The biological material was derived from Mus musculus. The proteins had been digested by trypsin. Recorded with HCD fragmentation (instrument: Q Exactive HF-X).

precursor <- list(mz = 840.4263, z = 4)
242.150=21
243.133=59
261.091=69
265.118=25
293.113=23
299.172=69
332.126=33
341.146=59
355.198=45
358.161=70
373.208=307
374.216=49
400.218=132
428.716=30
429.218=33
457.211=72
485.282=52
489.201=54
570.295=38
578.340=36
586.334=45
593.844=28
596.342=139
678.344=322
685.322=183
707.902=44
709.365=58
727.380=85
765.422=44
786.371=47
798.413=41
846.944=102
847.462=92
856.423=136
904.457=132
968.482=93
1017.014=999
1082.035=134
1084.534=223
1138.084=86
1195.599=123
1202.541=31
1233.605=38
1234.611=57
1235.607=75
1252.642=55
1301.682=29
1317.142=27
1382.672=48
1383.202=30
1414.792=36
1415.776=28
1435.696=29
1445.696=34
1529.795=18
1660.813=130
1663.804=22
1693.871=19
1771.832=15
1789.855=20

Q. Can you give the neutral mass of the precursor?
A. It comes to 3357.676 Da, via (m/z − 1.00728) × 4.

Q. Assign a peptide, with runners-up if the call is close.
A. VQATPVMELDLEPQDYDLDISRELSKPEK
Match probability: 99%

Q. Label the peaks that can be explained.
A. {"y4-H2O++": 242.150, "int(EL)": 243.133, "int(ME)": 261.091, "b3+": 299.172, "int(PQD)": 341.146, "y3-H2O+": 355.198, "int(ELD)": 358.161, "y3+": 373.208, "b4+": 400.218, "int(TPVM)": 429.218, "int(PVME)": 457.211, "int(MELD)": 489.201, "int(PVMEL)": 570.295, "y10++": 593.844, "b6+": 596.342, "y17+++": 678.344, "int(PVMELD)": 685.322, "y12++": 707.902, "b7-H2O+": 709.365, "b7+": 727.380, "y14++": 846.944, "b8+": 856.423, "y15++": 904.457, "y16++": 968.482, "y17++": 1017.014, "b10+": 1084.534, "y19++": 1138.084, "y20++": 1195.599, "y12+": 1414.792}

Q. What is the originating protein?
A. Isoform 2 of Pleckstrin homology domain-containing family A member 7 (Plekha7, Q3UIL6-2), residues 1146 to 1174; it is shared, with other genes numbering 1.

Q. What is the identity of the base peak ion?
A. m/z 1017.014: y17++, the last 17 residues (PQDYDLDISRELSKPEK), charge 2+.

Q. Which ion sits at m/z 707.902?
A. m/z 707.902 = y12++; the last 12 residues (LDISRELSKPEK), charge 2+.